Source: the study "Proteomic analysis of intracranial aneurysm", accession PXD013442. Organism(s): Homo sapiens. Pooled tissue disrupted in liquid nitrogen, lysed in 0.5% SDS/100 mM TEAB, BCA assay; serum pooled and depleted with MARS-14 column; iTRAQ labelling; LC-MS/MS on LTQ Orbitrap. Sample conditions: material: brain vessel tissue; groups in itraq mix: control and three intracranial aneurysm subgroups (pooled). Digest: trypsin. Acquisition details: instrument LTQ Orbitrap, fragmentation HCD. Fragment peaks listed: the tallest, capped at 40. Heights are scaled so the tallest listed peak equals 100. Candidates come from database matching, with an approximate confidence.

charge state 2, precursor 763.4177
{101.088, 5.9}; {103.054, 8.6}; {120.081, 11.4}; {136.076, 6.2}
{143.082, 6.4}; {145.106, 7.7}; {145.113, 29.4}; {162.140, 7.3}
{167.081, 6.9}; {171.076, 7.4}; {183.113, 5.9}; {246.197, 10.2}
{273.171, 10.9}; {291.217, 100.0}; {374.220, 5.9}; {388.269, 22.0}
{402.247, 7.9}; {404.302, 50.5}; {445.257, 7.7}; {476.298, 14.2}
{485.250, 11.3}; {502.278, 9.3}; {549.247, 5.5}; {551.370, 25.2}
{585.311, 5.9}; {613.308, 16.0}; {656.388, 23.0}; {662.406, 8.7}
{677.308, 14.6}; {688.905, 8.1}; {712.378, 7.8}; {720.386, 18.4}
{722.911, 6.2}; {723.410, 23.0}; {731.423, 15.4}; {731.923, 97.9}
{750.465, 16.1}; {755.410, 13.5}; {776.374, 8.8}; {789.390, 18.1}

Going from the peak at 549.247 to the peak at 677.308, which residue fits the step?
That is a gap of 128.061, so it matches glutamine (Q) (residue mass 128.059).

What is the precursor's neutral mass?
Taking the proton mass 1.00728 off the m/z and then multiplying by 2 gives 1524.821 Da.

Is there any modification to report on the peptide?
Yes, report an iTRAQ 4-plex tag on the N-terminus, oxidation on M2 and an iTRAQ 4-plex tag on K10.

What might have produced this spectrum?
[iTRAQ4plex]-QM[Oxidation]EQVAQFLK[iTRAQ4plex] (very high, 99%)

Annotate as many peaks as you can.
[(291.217, "y1+"), (404.302, "y2+"), (551.370, "y3+"), (750.465, "y5+"), (613.308, "b4-CH4SO+"), (731.423, "p-CH4SO++"), (677.308, "b4+"), (120.081, "Imm-F"), (485.250, "b3-CH4SO+"), (273.171, "b1+"), (776.374, "b5+"), (662.406, "y4-NH3+"), (712.378, "b5-CH4SO+"), (549.247, "b3+")]

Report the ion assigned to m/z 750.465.
m/z 750.465, ion y5+, the last 5 residues (AQFLK), charge 1+.